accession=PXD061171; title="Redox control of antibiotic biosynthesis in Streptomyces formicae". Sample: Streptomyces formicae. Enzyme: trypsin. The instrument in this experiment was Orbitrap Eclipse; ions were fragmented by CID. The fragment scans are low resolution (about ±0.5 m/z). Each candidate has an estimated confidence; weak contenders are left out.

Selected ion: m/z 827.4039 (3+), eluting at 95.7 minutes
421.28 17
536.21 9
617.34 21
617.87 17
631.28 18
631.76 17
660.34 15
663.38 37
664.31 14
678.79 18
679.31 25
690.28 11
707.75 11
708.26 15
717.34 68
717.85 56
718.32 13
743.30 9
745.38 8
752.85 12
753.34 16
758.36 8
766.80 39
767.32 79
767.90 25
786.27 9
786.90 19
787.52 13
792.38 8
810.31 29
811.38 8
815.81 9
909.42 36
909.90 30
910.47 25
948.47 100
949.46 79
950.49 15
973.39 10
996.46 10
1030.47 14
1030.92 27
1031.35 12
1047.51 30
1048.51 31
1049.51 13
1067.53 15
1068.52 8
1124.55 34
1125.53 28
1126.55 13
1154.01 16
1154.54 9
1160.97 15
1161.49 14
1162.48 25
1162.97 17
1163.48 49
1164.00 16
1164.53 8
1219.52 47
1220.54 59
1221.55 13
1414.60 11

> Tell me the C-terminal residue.
Arginine, R.

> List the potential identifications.
1. [+304.2071]-GWDFVSAGHGDVPWEDVFR	99%

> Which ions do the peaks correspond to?
421.28 = y3+ +VFR; 536.21 = y4+ +D; 948.47 = y7+ +PWE; 1047.51 = y8+ +V; 1162.48 = y9+ +D; 1219.52 = y10+ +G; 679.31 = y11++ +H; 743.30 = y13++ +AG; 786.27 = y14++ +S; 909.90 = y16++ +FV; 663.38 = b3+ +[+304.2071]-GWD; 810.31 = b4+ +F; 996.46 = b6+ +VS; 1067.53 = b7+ +A; 1124.55 = b8+ +G; 631.28 = b9++ +H; 717.34 = b11++ +GD; 767.32 = b12++ +V; 1030.92 = b16++; 1154.01 = b18++ +VF; 792.38 = b4-H2O+; 664.31 = b3+ 13C; 811.38 = b4+ 13C; 1068.52 = b7+ 13C; 1125.53 = b8+ 13C

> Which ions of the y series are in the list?
y3, y4, y7, y8, y9, y10, y11, y13, y14 and y16.